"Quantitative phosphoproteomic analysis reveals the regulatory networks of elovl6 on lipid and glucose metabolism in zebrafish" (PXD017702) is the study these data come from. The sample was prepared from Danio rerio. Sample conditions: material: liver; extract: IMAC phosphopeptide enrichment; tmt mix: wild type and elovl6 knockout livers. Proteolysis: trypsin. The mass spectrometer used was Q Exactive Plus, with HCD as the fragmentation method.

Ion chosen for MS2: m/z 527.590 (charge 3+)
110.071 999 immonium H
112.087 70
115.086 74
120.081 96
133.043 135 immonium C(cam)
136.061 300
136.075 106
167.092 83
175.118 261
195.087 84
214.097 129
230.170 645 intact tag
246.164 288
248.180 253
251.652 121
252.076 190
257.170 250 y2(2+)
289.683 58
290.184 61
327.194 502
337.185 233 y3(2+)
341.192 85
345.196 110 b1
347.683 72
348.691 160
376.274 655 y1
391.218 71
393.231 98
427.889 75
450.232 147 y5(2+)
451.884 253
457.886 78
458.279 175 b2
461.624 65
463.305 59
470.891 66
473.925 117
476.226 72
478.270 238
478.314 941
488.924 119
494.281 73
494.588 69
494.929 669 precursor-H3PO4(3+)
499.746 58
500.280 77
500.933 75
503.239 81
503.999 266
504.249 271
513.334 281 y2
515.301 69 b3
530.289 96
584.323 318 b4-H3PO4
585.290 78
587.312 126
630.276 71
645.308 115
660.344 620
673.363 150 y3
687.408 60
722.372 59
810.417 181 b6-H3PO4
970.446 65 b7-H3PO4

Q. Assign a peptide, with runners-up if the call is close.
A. [+229.1629]-DLGS[+79.9663]PEC[+57.0215]HK[+229.1629] (near certain)

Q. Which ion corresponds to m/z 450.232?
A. The peak at m/z 450.232 comes from y5(2+), that is, the last 5 residues (PECHK), charge 2+.

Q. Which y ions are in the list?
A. y1, y2, y3 and y5.